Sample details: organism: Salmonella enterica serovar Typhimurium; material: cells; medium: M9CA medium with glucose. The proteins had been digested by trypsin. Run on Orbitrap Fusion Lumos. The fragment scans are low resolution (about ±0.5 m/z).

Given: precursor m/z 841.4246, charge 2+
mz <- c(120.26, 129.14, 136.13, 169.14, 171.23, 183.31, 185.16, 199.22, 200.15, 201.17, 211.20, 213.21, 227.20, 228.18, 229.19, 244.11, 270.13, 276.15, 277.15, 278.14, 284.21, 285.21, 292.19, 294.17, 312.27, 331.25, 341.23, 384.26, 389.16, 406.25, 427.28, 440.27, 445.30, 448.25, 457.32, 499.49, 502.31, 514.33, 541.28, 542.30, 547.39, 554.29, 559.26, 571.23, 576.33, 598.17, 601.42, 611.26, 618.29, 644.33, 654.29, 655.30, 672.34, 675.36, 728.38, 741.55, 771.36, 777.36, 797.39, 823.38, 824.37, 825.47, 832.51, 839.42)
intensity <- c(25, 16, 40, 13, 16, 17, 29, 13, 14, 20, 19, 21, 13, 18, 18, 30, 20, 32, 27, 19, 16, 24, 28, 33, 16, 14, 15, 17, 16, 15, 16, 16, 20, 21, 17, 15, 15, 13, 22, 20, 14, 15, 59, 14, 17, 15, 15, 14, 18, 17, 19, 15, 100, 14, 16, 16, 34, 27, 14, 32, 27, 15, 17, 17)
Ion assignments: 294.17: y2 +QF | 457.32: y3 +Y | 571.23: y4 +N | 229.19: b2 +(+42.01)-VS | 445.30: b4 +TD | 559.26: b5 +N | 672.34: b6 +I | 771.36: b7 +V | 276.15: y2-H2O | 554.29: y4-NH3 | 823.38: y7-NH3 | 211.20: b2-H2O | 312.27: b3-H2O | 427.28: b4-H2O | 541.28: b5-H2O | 654.29: b6-H2O | 201.17: a2 | 644.33: a6 | 832.51: precursor-H2O(2+) | 136.13: imm Y
First choice: (+42.01)-VSTDNIVAVGLNYQF [85%]; alternatively anything else [15%]
PTMs: acetylation on the N-terminus
Mass error: -0.7 ppm
Share of listed intensity explained: 41%
Precursor neutral mass: 1680.835 Da